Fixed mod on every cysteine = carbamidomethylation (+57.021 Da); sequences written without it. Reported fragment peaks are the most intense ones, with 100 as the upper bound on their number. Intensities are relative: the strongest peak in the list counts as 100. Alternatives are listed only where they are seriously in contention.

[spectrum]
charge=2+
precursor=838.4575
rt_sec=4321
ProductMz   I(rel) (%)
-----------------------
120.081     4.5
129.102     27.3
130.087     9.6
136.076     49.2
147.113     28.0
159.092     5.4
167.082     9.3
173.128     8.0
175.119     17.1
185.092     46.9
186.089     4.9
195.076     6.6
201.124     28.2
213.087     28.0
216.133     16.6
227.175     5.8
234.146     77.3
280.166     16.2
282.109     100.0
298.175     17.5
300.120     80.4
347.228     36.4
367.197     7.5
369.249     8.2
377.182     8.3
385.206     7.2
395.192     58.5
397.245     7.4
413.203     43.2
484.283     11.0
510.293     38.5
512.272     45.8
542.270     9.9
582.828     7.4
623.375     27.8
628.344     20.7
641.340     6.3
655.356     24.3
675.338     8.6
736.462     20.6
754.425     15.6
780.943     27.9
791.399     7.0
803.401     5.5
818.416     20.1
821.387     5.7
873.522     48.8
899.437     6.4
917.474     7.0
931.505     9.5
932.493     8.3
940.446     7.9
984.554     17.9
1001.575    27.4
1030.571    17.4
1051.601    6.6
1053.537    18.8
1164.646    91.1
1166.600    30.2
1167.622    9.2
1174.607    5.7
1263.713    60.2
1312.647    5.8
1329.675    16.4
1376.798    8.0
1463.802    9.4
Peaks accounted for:
* 282.109 = b(3)-H2O
* 1164.646 = y(9)
* 300.120 = b(3)
* 234.146 = y(2)
* 1263.713 = y(10)
* 395.192 = b(4)-H2O
* 136.076 = imm(Y)
* 873.522 = y(7)
* 185.092 = a(2)
* 512.272 = b(5)
* 413.203 = b(4)
* 510.293 = y(4)
* 347.228 = y(3)
* 201.124 = internal SL
* 147.113 = y(1)
* 213.087 = b(2)
* 780.943 = y(13)²⁺
* 623.375 = y(5)
* 1001.575 = y(8)
* 129.102 = y(1)-H2O
* 736.462 = y(6)
* 1053.537 = b(9)
* 984.554 = y(8)-NH3
* 298.175 = internal PSL
* 216.133 = y(2)-H2O
* 1329.675 = b(11)
* 280.166 = internal PSL-H2O
* 542.270 = internal YQHL
* 130.087 = y(1)-NH3
* 675.338 = b(6)
* 173.128 = internal SL-CO
* 1376.798 = y(11)
* 940.446 = b(8)
* 397.245 = internal PSLV
* 582.828 = y(9)²⁺
* 385.206 = a(4)
* 195.076 = b(2)-H2O
* 1312.647 = b(11)-NH3
* 227.175 = internal LL
* 803.401 = b(7)
Peptide: DPSLVYQHLLYLSK
Posterior probability: 0.99
Close rivals: n/a
Mods: none; Molecular formula: C79H122N18O22; Theoretical neutral mass: 1674.8981 Da; Mass error: +1.4 ppm; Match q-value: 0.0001; Organism: Homo sapiens; Neutral mass: 1674.900 Da

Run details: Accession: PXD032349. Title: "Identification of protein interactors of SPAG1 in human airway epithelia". Sample species: Homo sapiens. Protein cleavage by trypsin. Spectra from Q Exactive HF, fragmentation method HCD.